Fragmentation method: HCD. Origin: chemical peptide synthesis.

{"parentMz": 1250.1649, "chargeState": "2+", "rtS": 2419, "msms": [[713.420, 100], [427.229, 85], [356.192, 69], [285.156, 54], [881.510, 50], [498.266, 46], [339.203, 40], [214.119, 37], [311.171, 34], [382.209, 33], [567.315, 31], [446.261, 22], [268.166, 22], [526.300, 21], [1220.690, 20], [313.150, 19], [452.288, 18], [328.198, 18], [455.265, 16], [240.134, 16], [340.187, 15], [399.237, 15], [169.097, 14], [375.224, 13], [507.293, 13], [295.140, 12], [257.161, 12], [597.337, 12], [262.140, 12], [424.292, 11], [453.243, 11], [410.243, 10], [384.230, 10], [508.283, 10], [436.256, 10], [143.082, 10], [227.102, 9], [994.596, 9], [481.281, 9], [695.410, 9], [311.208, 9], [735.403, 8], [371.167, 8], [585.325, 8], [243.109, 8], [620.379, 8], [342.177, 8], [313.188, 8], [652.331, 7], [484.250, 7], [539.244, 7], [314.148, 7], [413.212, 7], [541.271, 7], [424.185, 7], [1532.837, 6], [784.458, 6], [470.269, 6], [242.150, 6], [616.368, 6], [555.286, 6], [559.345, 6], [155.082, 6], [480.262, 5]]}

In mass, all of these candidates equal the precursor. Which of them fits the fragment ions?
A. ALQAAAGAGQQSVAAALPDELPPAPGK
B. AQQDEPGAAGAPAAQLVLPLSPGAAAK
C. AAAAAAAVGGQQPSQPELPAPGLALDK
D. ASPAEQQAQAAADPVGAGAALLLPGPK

C fits best. Match counts for b and y ions: 5 for A, 0 for B, 18 for C and 0 for D.

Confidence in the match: almost certain, 99%
Assigned peaks:
mz,ion
143.082,b2
155.082,int(PG)
169.097,int(PA)
214.119,b3
227.102,int(PE)
242.150,int(AAV)
243.109,int(GGQ)
257.161,a4
262.140,y2
268.166,int(PGL)
285.156,b4
295.140,int(QPS-H2O)
313.150,int(QPS)
313.188,int(AAAV)
314.148,int(GQQ)
328.198,a5
339.203,int(APGL)
340.187,int(PEL)
342.177,int(VGGQ)
356.192,b5
371.167,int(GGQQ)
375.224,y3
399.237,a6
427.229,b6
436.256,int(PAPGL)
446.261,y4
452.288,int(PGLAL)
480.262,b7-H2O
498.266,b7
507.293,int(PAPGLA)
539.244,int(PSQPE)
559.345,y5
567.315,int(PGLALD)
597.337,b8
616.368,y6
652.331,int(PSQPEL)
695.410,y7-H2O
713.420,y7
784.458,y8
881.510,y9
994.596,y10
1220.690,y12
1532.837,y15